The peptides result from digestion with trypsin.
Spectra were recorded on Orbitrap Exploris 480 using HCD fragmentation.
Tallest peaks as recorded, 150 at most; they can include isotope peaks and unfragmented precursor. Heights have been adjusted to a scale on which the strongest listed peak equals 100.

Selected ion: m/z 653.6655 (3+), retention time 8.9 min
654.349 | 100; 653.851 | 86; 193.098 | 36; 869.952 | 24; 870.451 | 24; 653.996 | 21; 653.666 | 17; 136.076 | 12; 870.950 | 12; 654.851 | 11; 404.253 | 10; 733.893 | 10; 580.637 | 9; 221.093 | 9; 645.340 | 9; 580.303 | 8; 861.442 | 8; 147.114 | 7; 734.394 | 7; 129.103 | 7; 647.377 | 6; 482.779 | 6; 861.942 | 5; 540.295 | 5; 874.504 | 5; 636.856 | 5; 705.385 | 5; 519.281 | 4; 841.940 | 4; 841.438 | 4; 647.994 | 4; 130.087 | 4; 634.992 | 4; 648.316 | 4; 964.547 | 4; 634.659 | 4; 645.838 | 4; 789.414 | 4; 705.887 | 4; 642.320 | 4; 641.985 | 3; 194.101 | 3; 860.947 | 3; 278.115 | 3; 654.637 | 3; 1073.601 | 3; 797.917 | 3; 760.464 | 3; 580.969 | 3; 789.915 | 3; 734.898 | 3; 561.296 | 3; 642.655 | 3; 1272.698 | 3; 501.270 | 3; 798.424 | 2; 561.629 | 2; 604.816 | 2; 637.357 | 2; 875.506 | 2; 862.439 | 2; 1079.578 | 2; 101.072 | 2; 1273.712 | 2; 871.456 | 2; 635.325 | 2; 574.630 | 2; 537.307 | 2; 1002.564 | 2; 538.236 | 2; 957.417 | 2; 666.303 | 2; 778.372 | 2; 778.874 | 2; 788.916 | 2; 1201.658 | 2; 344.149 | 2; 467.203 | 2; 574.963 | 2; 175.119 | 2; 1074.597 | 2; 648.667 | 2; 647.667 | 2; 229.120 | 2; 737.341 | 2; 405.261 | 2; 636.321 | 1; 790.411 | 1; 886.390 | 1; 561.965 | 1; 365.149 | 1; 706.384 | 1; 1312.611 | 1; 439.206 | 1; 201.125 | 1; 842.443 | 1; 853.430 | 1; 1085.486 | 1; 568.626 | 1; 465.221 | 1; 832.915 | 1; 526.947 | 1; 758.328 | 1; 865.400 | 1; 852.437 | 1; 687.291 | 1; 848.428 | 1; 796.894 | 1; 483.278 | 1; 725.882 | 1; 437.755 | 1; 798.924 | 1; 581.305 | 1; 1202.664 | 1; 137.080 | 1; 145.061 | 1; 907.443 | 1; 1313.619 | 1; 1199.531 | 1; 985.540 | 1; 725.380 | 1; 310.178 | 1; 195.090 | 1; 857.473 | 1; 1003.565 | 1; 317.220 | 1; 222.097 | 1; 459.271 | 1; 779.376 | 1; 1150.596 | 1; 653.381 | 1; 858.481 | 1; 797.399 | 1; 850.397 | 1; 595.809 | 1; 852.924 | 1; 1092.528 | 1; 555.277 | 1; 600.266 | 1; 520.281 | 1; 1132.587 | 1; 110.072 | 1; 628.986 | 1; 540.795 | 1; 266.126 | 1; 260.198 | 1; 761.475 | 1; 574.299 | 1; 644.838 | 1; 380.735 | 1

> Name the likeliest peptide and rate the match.
GYGSQGHAQAQNLKDSGLK
Match probability: 0.99

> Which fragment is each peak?
193.10 is a2, 869.95 is y17++, 870.45 is y17++ 13C, 654.00 is parent+++ 13C, 653.67 is parent+++, 136.08 is Imm-Y, 870.95 is y17++ 13C2, 404.25 is y4, 733.89 is y14++, 580.64 is y17+++ 13C, 221.09 is b2, 580.30 is y17+++, 861.44 is y17-NH3++, 147.11 is y1, 734.39 is y14++ 13C, 129.10 is y1-H2O, 647.38 is y6, 861.94 is y17-NH3++ 13C, 874.50 is y8, 636.86 is y12++, 705.39 is y13++, 519.28 is y5, 841.94 is y16++ 13C, 841.44 is y16++, 647.99 is parent-NH3+++, 130.09 is y1-NH3, 634.99 is y18+++ 13C, 634.66 is y18+++, 789.41 is y15-NH3++, 705.89 is y13++ 13C, 194.10 is a2 13C, 860.95 is y17-H2O++, 278.12 is b3, 1073.60 is y10, 797.92 is y15++, 760.46 is y7, 580.97 is y17+++ 13C2, 789.92 is y15-NH3++ 13C, 734.90 is y14++ 13C2, 561.30 is y16+++, 1272.70 is y12, 501.27 is y5-H2O, 798.42 is y15++ 13C, 561.63 is y16+++ 13C, 637.36 is y12++ 13C, 875.51 is y8 13C, 862.44 is y17-NH3++ 13C2, 101.07 is Imm-Q, 1273.71 is y12 13C, 871.46 is y17++ 13C3, 635.33 is y18+++ 13C2, 537.31 is y10++, 1002.56 is y9, 957.42 is b10, 778.37 is b15++, 778.87 is b15++ 13C, 788.92 is y15-H2O++, 1201.66 is y11, 344.15 is b7++, 1074.60 is y10 13C, 647.67 is parent-H2O+++, 790.41 is y15-NH3++ 13C2, 886.39 is b9, 561.97 is y16+++ 13C2, 365.15 is b4, 706.38 is y13++ 13C2, 1312.61 is b13, 842.44 is y16++ 13C2, 1085.49 is b11, 832.92 is y16-NH3++, 758.33 is b8, 687.29 is b7, 725.88 is y14-NH3++ 13C, 437.76 is y8++, 798.92 is y15++ 13C2, 581.31 is y17+++ 13C3, 1202.66 is y11 13C, 137.08 is Imm-Y 13C, 145.06 is int(GS), 1313.62 is b13 13C, 1199.53 is b12, 985.54 is y9-NH3, 725.38 is y14-NH3++, 195.09 is int(GH), 857.47 is y8-NH3, 1003.57 is y9 13C, 317.22 is y3, 222.10 is b2 13C, 779.38 is b15++ 13C2, 858.48 is y8-NH3 13C, 850.40 is b17++, 600.27 is b12++, 520.28 is y5 13C, 110.07 is Imm-H, 266.13 is int(GHA), 260.20 is y2, 380.74 is y7++